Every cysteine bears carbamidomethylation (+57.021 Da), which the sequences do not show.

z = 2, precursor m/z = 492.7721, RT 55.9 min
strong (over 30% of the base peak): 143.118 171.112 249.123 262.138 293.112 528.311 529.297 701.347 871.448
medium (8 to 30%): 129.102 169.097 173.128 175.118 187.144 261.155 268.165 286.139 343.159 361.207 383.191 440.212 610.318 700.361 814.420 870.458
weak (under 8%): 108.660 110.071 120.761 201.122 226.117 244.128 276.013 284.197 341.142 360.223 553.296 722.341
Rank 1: IGLGDPAVN[+0.9840]K
Posterior probability: 80%
Competing matches: another sequence or form [20%]
Assignments: 262.138 [y(2)], 361.207 [y(3)], 529.297 [y(5)], 701.347 [y(7)], 814.420 [y(8)], 871.448 [y(9)], 171.112 [b(2)], 284.197 [b(3)], 553.296 [b(6)], 129.102 [y(1)-H2O], 244.128 [y(2)-H2O], 143.118 [a(2)], 169.097 [internal PA], 268.165 [internal PAV], 286.139 [internal LGD], 341.142 [internal GDPA], 343.159 [internal GLGD], 383.191 [internal LGDP]

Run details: Organisms in this study: Physcomitrium patens and Arabidopsis thaliana. Proteins were proteolysed with trypsin. Instrument = Q Exactive.